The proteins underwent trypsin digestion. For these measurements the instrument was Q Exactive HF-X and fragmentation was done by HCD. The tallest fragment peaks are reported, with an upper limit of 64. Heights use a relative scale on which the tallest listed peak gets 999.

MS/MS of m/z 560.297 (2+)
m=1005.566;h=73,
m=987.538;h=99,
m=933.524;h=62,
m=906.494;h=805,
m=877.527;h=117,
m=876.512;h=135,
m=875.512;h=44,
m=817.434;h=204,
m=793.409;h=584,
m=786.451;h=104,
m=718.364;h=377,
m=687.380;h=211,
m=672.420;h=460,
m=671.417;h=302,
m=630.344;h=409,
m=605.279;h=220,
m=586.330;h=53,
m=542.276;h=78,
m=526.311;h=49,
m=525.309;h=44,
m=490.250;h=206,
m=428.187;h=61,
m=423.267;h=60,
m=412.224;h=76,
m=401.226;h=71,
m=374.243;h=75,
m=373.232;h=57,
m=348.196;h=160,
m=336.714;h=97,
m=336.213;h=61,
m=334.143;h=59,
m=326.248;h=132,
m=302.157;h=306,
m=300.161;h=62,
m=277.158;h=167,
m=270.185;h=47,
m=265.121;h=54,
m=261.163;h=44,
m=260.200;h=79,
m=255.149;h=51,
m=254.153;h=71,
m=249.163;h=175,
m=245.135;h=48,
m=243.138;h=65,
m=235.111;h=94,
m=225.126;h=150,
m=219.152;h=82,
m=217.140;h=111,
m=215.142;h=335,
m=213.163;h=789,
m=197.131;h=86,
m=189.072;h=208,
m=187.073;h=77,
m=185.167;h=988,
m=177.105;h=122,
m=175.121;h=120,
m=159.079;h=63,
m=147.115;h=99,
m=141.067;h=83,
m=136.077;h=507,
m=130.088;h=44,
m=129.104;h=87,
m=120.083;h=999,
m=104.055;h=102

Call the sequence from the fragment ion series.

Precursor m/z = 560.297, charge = 2+, neutral mass = 1118.579 Da.

y series, C-terminal end first, starting from the mass of water plus a proton (19.018):
y1 147.115: +128.097 = K
y2 260.200: +113.085 = L/I
y3 423.267: +163.067 = Y
y4 586.330: +163.063 = Y
y5 687.380: +101.050 = T
y6 786.451: +99.071 = V
y7 933.524: +147.073 = F
Delta mass, final y ion to intact peptide (MH+): 186.06 = possibly W, or A + D, or E + G (order not shown)

b series, read from the N-terminus, beginning at a proton (1.007):
b 187.073: +186.066 = possibly W, or A + D, or E + G (order not shown)
b 334.143: +147.070 = F

The steps fix (186.066 Da)FVTYYLK, where a mass stands for residues that they leave open. Mass does not tell L from I, so L stands for either.

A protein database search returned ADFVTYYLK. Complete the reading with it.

AD accounts for the 186.066 gap (calc. 186.064).
The whole peptide comes to 1118.565 Da, against 1118.579 measured.

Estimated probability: 98%
Labelled peaks: 120.083 [immonium F], 136.077 [immonium Y], 687.380 [y5], 348.196 [int. FVT], 786.451 [y6], 147.115 [y1], 129.104 [y1-H2O], 260.200 [y2], 187.073 [b2], 159.079 [a2], 933.524 [y7], 428.187 [int. TYY], 423.267 [y3], 334.143 [b3], 586.330 [y4], 130.088 [y1-NH3]
Likely interfering peptide: MGLVLDMSPR/2 at m/z 559.79, with 175.121 [y1], 189.072 [b2], 302.157 [b3], 401.226 [b4], 490.250 [y4], 605.279 [y5], 718.364 [y6], 817.434 [y7], 987.538 [y9]